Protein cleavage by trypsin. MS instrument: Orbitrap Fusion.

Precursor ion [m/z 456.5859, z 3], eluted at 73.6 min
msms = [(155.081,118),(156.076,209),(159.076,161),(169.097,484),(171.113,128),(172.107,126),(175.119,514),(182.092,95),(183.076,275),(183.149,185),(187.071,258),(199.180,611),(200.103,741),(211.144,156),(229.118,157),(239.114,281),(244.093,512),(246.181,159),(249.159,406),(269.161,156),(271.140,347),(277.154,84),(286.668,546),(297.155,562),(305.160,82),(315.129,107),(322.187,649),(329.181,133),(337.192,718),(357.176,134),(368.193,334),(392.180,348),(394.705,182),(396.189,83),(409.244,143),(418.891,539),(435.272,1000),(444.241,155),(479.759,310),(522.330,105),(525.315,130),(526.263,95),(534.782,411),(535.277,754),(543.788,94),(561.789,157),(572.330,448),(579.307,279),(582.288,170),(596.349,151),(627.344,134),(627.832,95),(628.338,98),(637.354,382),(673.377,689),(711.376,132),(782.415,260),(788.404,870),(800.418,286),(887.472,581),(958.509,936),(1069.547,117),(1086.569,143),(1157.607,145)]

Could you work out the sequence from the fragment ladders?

Taking the precursor at m/z 456.5859 with its charge of 3+, we get a neutral mass of 1366.736 Da.

Stepping through the y ions from the C-terminus, beginning from water plus a proton (19.018):
y1 175.119: +156.101 = R
y2 322.187: +147.068 = F
y3 435.272: +113.085 = L/I
y4 572.330: +137.058 = H
y5 673.377: +101.047 = T
y6 788.404: +115.027 = D
y7 887.472: +99.068 = V
y8 958.509: +71.037 = A
y9 1086.569: +128.060 = Q
y10 1157.607: +71.038 = A
Difference between MH+ and the last y ion: 210.14 = a gap that fits L/I + P (order open)

Putting the steps together: [gap 210.14]AQAVDTHLFR. This is not a full sequence. Mass does not tell L from I, so L stands for either.

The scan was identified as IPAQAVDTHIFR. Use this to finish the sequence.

210.14 Da is IP, whose residues add up to 210.137.
The whole peptide comes to 1366.736 Da, against 1366.736 measured.

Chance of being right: 0.99
Fragment ions: {"175.12": "y1", "322.19": "y2", "435.27": "y3", "572.33": "y4", "286.67": "y4^2", "673.38": "y5", "337.19": "y5^2", "788.40": "y6", "394.71": "y6^2", "887.47": "y7", "444.24": "y7^2", "958.51": "y8", "479.76": "y8^2", "1086.57": "y9", "543.79": "y9^2", "1157.61": "y10", "579.31": "y10^2", "627.83": "y11^2", "418.89": "y11^3", "211.14": "b2", "305.16": "y2-NH3", "1069.55": "y9-NH3", "534.78": "y9-H2O^2", "535.28": "y9-NH3^2", "183.15": "a2", "169.10": "int PA", "171.11": "int AV", "172.11": "int AQ-CO", "200.10": "int AQ", "239.11": "int TH", "271.14": "int AQA", "297.16": "int PAQ", "368.19": "int PAQA", "582.29": "int PAQAVD", "628.34": "y11^2 M+1"}
Likely co-fragmented peptide: LYDIYVK, 2+, precursor 457.25. Ions: y2 246.18, b2 277.15, b3 392.18, y3 409.24, y4 522.33, y5 637.35, y6 800.42